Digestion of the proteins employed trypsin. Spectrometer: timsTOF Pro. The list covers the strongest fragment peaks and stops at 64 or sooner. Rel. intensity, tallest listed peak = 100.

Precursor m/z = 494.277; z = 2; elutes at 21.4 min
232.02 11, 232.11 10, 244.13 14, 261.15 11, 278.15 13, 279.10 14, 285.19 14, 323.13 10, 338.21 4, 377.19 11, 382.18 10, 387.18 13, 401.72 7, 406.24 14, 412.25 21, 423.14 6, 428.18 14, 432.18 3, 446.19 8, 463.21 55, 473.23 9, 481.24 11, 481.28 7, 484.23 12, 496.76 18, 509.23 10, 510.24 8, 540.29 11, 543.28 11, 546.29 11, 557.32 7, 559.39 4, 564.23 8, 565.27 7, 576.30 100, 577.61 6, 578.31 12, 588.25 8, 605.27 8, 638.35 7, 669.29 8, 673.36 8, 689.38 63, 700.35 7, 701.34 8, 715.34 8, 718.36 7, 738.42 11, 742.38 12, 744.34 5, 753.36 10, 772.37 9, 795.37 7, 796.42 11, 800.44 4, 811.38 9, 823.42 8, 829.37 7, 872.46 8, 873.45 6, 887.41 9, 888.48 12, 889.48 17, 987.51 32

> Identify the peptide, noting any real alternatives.
VAQLISDNK (0.99)

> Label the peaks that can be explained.
y5 at 576.30, y6 at 689.38, y4 at 463.21, b4 at 412.25, y2-NH3 at 244.13, y8 at 888.48, y2 at 261.15, y4 2+ at 232.11, y4-NH3 at 446.19, b8-H2O at 823.42

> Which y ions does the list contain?
y2, y4, y5, y6 and y8.

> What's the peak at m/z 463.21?
Identity of m/z 463.21: y4 - the last 4 residues (SDNK), charge 1+.

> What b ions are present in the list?
b4.